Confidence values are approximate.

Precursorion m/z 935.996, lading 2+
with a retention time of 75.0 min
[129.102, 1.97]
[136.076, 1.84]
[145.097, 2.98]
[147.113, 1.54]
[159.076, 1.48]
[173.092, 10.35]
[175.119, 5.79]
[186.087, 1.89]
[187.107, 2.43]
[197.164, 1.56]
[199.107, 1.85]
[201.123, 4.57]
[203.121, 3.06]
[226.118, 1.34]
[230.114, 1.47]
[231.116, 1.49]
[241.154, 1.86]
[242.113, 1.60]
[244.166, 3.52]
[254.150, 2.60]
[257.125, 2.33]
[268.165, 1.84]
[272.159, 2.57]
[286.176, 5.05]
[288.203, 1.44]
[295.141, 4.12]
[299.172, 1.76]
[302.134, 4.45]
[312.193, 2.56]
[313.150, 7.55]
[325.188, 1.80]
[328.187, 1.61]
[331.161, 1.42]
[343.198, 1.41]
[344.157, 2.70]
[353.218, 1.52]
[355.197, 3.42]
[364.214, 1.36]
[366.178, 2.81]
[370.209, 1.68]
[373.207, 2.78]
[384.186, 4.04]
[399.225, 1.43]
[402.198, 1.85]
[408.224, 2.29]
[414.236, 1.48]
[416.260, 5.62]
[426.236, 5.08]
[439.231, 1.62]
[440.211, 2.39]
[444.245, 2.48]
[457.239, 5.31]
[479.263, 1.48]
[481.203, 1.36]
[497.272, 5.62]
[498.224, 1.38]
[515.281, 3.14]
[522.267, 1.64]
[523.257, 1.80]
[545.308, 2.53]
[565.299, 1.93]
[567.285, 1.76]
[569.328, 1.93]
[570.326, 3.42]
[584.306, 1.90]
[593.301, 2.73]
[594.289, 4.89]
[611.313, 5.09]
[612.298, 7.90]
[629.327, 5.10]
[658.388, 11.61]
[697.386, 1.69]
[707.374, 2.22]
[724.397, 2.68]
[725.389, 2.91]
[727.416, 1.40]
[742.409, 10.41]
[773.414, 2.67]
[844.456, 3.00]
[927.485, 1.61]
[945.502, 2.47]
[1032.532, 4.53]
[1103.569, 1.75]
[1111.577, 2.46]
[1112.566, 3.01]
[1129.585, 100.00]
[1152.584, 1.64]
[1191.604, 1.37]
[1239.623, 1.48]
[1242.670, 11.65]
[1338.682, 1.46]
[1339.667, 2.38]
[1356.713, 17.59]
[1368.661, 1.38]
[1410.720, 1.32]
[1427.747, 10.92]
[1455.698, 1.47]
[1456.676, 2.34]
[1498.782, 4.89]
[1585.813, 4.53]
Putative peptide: TALSAANLPSTADLEQLR (0.99)
Modified residues: none | Backbone bonds with an ion: 16 of 17 | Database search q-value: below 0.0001 | Species: Myxococcus xanthus | Precursor neutral mass: 1869.977 Da
Fragment annotation: 175.119 y1 | 288.203 y2 | 416.260 y3 | 545.308 y4 | 658.388 y5 | 773.414 y6 | 844.456 y7 | 945.502 y8 | 1032.532 y9 | 1129.585 y10 | 565.299 y10++ | 1242.670 y11 | 1356.713 y12 | 1427.747 y13 | 1498.782 y14 | 1585.813 y15 | 173.092 b2 | 286.176 b3 | 373.207 b4 | 444.245 b5 | 515.281 b6 | 629.327 b7 | 742.409 b8 | 1111.577 y10-H2O | 1112.566 y10-NH3 | 1410.720 y13-NH3 | 268.165 b3-H2O | 355.197 b4-H2O | 426.236 b5-H2O | 497.272 b6-H2O | 611.313 b7-H2O | 612.298 b7-NH3 | 724.397 b8-H2O | 725.389 b8-NH3 | 145.097 a2 | 927.485 precursor-NH3++ | 159.076 internal SA | 186.087 internal AN | 201.123 internal LS | 230.114 internal SAA | 254.150 internal ALS-H2O | 257.125 internal AAN | 272.159 internal ALS | 299.172 internal ANL | 325.188 internal NLP | 343.198 internal ALSA | 344.157 internal SAAN | 370.209 internal AANL | 399.225 internal LPST

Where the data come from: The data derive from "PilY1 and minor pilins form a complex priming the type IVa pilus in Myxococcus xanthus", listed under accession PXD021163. The sample was sourced from Myxococcus xanthus DK 1622. Conditions of this sample: strain: DK1622 derivative. The digest was prepared with trypsin. These spectra were measured on Q Exactive.